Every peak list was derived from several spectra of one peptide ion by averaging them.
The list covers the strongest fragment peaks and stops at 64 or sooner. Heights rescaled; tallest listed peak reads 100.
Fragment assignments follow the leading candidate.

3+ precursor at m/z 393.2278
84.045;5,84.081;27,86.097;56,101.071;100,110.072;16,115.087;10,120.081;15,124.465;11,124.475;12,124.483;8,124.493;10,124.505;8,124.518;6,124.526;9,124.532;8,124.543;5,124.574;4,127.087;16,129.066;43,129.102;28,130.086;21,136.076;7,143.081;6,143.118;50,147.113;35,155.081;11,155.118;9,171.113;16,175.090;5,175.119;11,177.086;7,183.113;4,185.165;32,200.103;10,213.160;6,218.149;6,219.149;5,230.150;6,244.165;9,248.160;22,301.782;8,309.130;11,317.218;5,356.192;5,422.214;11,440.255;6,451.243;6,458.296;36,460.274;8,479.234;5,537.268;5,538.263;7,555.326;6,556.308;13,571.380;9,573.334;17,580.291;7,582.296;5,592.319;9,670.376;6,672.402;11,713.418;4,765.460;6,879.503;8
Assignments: 147.113 [y1 +K] | 248.160 [y2 +T] | 458.296 [y4 +PL] | 571.380 [y5 +L] | 765.460 [y7 +GH] | 879.503 [y8 +N] | 440.255 [y8^2+] | 129.066 [b2 +GA] | 200.103 [b3 +A] | 129.102 [y1-H2O] | 130.086 [y1-NH3] | 230.150 [y2-H2O] | 101.071 [a2] | 115.087 [int. AA-CO] | 143.081 [int. AA] | 143.118 [int. AV-CO] | 171.113 [int. AV] | 309.130 [int. NGH] | 356.192 [int. AAVN] | 422.214 [int. NGHL] | 84.081 [K-NH3 immonium] | 86.097 [L/I immonium] | 110.072 [H immonium]
Best match: GAAVNGHLPLTK (confidence 0.99)
Formula: C52H88N16O15 | Theoretical neutral mass: 1176.6615 Da | Explained intensity: 61% | Backbone bonds with an ion: 8 of 11 | Residues the ladder does not order: G1-A2, G6-H7, P9-L10

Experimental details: Organism: Escherichia coli. Ion dissociation was performed by HCD.